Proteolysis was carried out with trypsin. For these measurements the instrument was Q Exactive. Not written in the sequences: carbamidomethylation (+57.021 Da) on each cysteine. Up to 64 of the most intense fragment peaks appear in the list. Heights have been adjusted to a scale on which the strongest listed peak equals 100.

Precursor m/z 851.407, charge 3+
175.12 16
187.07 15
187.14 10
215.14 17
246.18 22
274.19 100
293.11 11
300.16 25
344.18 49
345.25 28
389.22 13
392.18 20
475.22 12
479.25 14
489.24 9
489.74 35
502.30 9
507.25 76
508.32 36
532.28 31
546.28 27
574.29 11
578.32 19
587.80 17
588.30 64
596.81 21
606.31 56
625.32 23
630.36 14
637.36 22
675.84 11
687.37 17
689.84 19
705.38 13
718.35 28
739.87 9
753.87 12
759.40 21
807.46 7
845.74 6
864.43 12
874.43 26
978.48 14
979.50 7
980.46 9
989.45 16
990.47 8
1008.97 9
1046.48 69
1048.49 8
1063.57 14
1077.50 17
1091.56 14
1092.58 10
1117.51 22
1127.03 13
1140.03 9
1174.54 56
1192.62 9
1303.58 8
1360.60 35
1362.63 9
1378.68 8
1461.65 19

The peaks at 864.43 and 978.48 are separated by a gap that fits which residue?
The step is 114.05; asparagine (N) has residue mass 114.04 and matches it.

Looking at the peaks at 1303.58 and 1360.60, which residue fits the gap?
Between the peaks lies a gap of 57.02, matching glycine (G), for which the residue mass is 57.02.

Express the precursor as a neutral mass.
The value is 2551.199 Da, the product of (m/z − 1.00728) and 3.

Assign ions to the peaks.
* 175.12 = y1
* 274.19 = y2
* 389.22 = y3
* 502.30 = y4
* 630.36 = y5
* 759.40 = y6
* 874.43 = y7
* 989.45 = y8
* 1046.48 = y9
* 1117.51 = y10
* 1174.54 = y11
* 1303.58 = y12
* 1360.60 = y13
* 1461.65 = y14
* 1008.97 = y19^2+
* 1077.50 = y20^2+
* 1127.03 = y21^2+
* 187.07 = b2
* 300.16 = b3
* 864.43 = b8
* 978.48 = b9
* 489.74 = b9^2+
* 1091.56 = b10
* 546.28 = b10^2+
* 1192.62 = b11
* 596.81 = b11^2+
* 625.32 = b12^2+
* 1378.68 = b13
* 689.84 = b13^2+
* 718.35 = b14^2+
* 753.87 = b15^2+
* 587.80 = b11-18^2+
* 1063.57 = a10
* 187.14 = internal LT-28
* 215.14 = internal LT

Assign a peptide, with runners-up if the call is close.
1. GEIVHRGDNLTGEGAGDDEQIDVR 99%

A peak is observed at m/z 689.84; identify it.
For m/z 689.84, the assignment is b13^2+: the first 13 residues (GEIVHRGDNLTGE), charge 2+.

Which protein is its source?
Tellurium resistance protein (terE, Q0RNC4), residues 71 to 94.

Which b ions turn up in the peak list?
b2, b3, b8, b9, b10, b11, b12, b13, b14 and b15.

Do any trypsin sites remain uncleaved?
Cleavage did not occur after R6; the total is 1.